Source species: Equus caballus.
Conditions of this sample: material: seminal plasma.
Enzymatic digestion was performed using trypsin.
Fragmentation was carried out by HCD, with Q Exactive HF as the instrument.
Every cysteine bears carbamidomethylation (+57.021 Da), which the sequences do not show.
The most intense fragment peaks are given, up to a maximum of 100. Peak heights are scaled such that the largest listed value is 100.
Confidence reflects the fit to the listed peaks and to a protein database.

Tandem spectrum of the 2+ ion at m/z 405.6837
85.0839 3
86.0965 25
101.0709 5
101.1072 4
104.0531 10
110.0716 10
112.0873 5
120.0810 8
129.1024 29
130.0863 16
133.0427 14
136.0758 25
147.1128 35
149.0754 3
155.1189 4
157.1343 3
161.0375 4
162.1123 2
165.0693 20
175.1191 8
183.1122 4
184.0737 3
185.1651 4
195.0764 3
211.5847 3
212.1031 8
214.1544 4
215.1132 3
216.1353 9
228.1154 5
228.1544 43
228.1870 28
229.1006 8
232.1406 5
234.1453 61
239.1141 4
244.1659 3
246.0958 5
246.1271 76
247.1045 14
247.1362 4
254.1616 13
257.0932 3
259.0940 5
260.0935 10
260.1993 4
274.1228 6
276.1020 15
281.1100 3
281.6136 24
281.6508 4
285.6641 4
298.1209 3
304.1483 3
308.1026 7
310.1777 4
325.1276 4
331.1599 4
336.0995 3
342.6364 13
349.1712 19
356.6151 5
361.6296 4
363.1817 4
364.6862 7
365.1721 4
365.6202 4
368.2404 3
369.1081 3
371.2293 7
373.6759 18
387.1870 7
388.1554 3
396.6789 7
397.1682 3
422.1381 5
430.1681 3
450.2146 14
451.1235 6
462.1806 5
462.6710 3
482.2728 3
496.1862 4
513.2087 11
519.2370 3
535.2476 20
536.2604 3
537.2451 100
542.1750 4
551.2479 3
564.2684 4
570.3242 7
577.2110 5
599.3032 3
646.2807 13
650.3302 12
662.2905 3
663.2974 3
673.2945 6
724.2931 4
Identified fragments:
175.1191	y1 +R
232.1406	y2 +G
363.1817	y3 +M
450.2146	y4 +S
537.2451	y5 +S
650.3302	y6 +L
274.1228	b2 +CL
215.1132	y2-NH3
519.2370	y5-H2O
133.0427	a1
246.1271	a2
396.6789	precursor-H2O²⁺
397.1682	precursor-NH3²⁺
276.1020	internal SMG
86.0965	imm. L/I
104.0531	imm. M
112.0873	imm. R-NH3
Potential peptides:
1. CLSSMGR [confident]
Modified residues: only the fixed ones
Precursor mass error: +0.6 ppm
Explained intensity: 31%
From protein: Prostate and testis expressed 2 (A0A3Q2HFM4)
Protein's organism: Equus caballus
Observed mass: 809.353 Da
Residues the ladder does not order: none